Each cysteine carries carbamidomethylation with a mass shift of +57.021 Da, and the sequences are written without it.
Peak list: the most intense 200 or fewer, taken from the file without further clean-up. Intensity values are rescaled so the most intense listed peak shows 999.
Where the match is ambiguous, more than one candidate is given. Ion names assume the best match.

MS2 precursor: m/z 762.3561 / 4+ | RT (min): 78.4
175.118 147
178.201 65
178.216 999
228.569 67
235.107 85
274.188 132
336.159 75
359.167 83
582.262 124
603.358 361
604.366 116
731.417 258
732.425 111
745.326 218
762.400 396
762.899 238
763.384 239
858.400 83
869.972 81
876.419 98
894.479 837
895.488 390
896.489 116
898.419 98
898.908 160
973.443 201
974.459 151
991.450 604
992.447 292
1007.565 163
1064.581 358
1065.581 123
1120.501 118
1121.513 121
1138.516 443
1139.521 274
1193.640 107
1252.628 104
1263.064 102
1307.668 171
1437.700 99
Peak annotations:
| m/z | ion |
|---|---|
| 175.118 | y1 |
| 274.188 | y2 |
| 582.262 | b5-H2O |
| 603.358 | y4 |
| 604.366 | y4 iso1 |
| 731.417 | y5 |
| 732.425 | y5 iso1 |
| 745.326 | b6-H2O |
| 858.400 | b7-H2O |
| 876.419 | b7 |
| 894.479 | y6 |
| 895.488 | y6 iso1 |
| 896.489 | y6 iso2 |
| 898.419 | y14^2 |
| 973.443 | b8-H2O |
| 991.450 | b8 |
| 992.447 | b8 iso1 |
| 1007.565 | y7 |
| 1064.581 | y8 |
| 1065.581 | y8 iso1 |
| 1120.501 | b9-H2O |
| 1121.513 | b9-H2O iso1 |
| 1138.516 | b9 |
| 1139.521 | b9 iso1 |
| 1307.668 | y10 |
Candidates, best first:
1. EAQRDYLDFLDDEEDQGIYQSK[GG]VR [very high]
Modified residues: a diglycine remnant of ubiquitin on K22; Calculated mass: 3045.3952 Da; Precursor mass error: +0.0 ppm; Share of listed intensity explained: 66%; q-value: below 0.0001; Protein's organism: Homo sapiens; Observed mass: 3045.395 Da; Stretches of unproven order: E1-L7, D11-E14, D15-Q16, S21-K22

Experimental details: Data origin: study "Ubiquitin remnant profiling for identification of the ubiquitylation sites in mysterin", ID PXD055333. The origin of the sample is Homo sapiens. Recorded for this sample: strain: HEK293T; material: cells; genotype: mysterin wild type overexpression; extract: K-ε-GG ubiquitin remnant peptide enrichment. Cleavage enzyme: trypsin. These are HCD spectra acquired on Orbitrap Fusion Lumos.